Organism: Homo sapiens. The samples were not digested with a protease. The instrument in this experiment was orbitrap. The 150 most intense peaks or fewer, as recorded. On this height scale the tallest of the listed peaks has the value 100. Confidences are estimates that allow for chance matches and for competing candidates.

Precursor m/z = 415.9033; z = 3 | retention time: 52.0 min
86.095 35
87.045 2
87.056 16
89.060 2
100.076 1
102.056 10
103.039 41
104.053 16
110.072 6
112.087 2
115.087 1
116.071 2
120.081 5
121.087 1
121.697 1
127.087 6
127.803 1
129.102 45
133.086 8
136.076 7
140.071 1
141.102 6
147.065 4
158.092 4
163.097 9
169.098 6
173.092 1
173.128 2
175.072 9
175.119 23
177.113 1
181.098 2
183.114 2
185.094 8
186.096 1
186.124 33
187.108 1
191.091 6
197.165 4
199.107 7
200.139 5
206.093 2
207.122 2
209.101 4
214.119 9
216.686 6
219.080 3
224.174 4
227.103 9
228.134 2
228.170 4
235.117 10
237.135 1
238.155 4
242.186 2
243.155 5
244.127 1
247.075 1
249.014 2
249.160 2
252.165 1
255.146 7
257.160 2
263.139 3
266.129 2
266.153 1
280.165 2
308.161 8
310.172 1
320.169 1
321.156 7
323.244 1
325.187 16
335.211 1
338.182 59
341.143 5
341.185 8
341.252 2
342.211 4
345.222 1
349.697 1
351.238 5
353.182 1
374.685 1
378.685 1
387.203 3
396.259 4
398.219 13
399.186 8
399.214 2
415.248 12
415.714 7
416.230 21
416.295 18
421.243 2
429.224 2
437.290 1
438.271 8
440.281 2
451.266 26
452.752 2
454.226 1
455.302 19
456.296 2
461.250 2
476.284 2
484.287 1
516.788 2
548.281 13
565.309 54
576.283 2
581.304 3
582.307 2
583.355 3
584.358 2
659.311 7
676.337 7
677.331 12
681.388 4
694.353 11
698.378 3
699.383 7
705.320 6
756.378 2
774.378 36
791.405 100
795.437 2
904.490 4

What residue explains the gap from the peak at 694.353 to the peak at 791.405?
It works out to 97.052, which fits proline (P) (residue mass 97.053).

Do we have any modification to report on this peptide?
No, none to report.

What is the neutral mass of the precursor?
1244.688 Da, from (m/z − 1.00728) × 3.

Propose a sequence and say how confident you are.
NVKIPENIYR (0.99)

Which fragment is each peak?
175.119 y1 | 338.182 y2 | 451.266 y3 | 565.309 y4 | 694.353 y5 | 791.405 y6 | 904.490 y7 | 452.752 y7(2+) | 214.119 b2 | 342.211 b3 | 455.302 b4 | 681.388 b6 | 795.437 b7 | 398.219 b7(2+) | 158.092 y1-17 | 320.169 y2-18 | 321.156 y2-17 | 548.281 y4-17 | 676.337 y5-18 | 677.331 y5-17 | 774.378 y6-17 | 387.203 y6-18(2+) | 325.187 b3-17 | 163.097 b3-17(2+) | 437.290 b4-18 | 438.271 b4-17 | 87.056 a1 | 186.124 a2 | 199.107 internal PE-28 | 200.139 internal NI-28 | 227.103 internal PE | 228.134 internal NI | 228.170 internal VK | 242.186 internal KI | 341.143 internal PEN | 341.252 internal VKI | 454.226 internal IPEN | 86.095 immonium L/I | 102.056 immonium E | 112.087 immonium R-17 | 136.076 immonium Y

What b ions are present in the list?
b2, b3, b4, b6 and b7.